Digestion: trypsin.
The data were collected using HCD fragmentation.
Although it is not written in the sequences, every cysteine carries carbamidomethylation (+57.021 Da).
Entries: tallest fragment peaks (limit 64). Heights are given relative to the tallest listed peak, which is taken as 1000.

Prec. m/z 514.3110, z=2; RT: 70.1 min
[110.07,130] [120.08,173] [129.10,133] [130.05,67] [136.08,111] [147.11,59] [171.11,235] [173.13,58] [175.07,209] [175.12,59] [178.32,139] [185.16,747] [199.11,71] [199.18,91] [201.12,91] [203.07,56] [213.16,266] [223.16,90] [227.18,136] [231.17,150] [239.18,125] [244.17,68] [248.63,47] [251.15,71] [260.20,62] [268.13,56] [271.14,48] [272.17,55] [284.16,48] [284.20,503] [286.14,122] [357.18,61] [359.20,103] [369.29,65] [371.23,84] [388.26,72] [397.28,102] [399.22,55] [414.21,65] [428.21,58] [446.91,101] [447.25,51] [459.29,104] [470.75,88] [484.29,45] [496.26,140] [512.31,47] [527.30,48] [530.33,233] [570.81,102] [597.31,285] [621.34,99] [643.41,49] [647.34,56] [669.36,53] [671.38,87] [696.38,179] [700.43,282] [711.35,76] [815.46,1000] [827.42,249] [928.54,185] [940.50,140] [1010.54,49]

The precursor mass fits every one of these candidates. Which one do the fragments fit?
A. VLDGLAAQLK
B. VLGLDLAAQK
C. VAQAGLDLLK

Option A.

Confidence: 0.99
Assigned peaks:
147.11 → y(1)
260.20 → y(2)
388.26 → y(3)
459.29 → y(4)
530.33 → y(5)
643.41 → y(6)
700.43 → y(7)
815.46 → y(8)
928.54 → y(9)
213.16 → b(2)
129.10 → y(1)-H2O
371.23 → y(3)-NH3
185.16 → a(2)
271.14 → internal AAQ
286.14 → internal LDG
357.18 → internal DGLA
399.22 → internal LDGL